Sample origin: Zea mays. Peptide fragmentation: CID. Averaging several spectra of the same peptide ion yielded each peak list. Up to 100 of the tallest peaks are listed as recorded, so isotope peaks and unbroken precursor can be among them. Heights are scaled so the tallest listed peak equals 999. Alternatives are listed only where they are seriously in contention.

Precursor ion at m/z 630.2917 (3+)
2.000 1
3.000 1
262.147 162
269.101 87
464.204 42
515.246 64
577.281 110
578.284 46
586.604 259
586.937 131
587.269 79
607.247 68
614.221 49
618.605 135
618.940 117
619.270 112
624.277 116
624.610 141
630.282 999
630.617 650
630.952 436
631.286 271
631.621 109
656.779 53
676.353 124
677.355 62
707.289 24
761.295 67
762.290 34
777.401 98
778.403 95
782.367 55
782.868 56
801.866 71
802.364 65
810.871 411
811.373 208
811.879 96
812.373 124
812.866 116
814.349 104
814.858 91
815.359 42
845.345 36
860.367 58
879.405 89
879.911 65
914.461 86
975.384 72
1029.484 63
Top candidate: MHGSSNFVDHTVLSDSR - 99%
Molecular formula: C78H121N25O28S | Theoretical neutral mass: 1887.8534 Da | Cleavages seen: 12 of 16 | Order taken from the database: S4-N6, S14-D15, S16-R17
Assignments: y2 = 262.147; b2 = 269.101; y4 = 464.204; y9 2+ = 515.246; y5 = 577.281; y5 isotope = 578.284; y16 3+ = 586.604; y16 3+ isotope = 586.937; y16 3+ 2nd isotope = 587.269; b11 2+ = 607.247; b6 = 614.221; p-H2O 3+ = 624.277; p-H2O 3+ isotope = 624.610; p 3+ = 630.282; p 3+ isotope = 630.617; p 3+ 2nd isotope = 630.952; p 3+ 3rd isotope = 631.286; b12 2+ = 656.779; y6 = 676.353; y6 isotope = 677.355; b7 = 761.295; b7 isotope = 762.290; y7 = 777.401; y7 isotope = 778.403; y14 2+ = 782.367; y14 2+ isotope = 782.868; y15-H2O 2+ = 801.866; y15-H2O 2+ isotope = 802.364; y15 2+ = 810.871; y15 2+ isotope = 811.373; y15 2+ 2nd isotope = 811.879; y15 2+ 3rd isotope = 812.373; b15 2+ = 814.349; b15 2+ isotope = 814.858; b15 2+ 2nd isotope = 815.359; b8 = 860.367; y16 2+ = 879.405; y16 2+ isotope = 879.911; y8 = 914.461; b9 = 975.384; y9 = 1029.484